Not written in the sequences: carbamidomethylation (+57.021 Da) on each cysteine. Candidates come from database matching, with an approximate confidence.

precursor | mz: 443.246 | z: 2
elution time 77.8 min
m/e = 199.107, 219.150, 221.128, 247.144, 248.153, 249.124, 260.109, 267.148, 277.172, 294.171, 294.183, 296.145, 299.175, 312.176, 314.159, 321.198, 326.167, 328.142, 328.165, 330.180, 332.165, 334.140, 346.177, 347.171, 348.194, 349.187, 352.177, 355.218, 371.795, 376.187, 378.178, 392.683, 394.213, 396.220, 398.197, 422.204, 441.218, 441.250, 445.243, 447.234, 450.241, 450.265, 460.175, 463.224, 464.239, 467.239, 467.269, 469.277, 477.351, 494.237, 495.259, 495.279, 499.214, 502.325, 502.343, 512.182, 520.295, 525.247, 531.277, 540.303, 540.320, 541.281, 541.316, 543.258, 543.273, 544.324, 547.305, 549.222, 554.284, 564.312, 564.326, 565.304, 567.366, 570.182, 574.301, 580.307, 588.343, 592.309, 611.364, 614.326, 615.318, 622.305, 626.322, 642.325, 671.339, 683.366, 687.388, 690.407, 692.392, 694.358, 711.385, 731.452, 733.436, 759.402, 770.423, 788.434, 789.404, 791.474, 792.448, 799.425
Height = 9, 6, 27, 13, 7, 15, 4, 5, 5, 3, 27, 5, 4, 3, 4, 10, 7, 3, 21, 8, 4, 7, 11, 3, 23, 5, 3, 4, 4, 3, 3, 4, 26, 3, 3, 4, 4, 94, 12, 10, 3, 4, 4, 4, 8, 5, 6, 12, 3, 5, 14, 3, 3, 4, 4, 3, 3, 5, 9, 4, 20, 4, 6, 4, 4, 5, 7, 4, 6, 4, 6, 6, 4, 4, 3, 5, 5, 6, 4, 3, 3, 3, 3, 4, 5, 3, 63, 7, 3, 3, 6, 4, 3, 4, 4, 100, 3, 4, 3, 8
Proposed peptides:
1) PTFVFFK, probability 98%
Modifications: none
Theoretical neutral mass: 884.4796 Da
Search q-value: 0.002
Precursor neutral mass: 884.477 Da
Annotation:
- 199.11: b2+
- 219.15: FV-CO internal
- 221.13: TF-CO internal
- 247.14: FV internal
- 249.12: TF internal
- 294.18: y2+
- 328.17: b3-H2O+
- 330.18: TFV-H2O internal
- 346.18: b3+
- 348.19: TFV internal
- 394.21: FVF internal
- 441.25: y3+
- 445.24: b4+
- 495.26: TFVF internal
- 540.32: y4+
- 541.28: FVFF internal
- 574.30: b5-H2O+
- 592.31: b5+
- 687.39: y5+
- 770.42: y6-H2O+
- 788.43: y6+

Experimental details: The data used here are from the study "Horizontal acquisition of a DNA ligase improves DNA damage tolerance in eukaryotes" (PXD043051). The sample was obtained from Adineta vaga. Sample conditions: material: whole animal soluble protein extract. Enzymatic digestion was performed using trypsin. Measured on timsTOF Pro.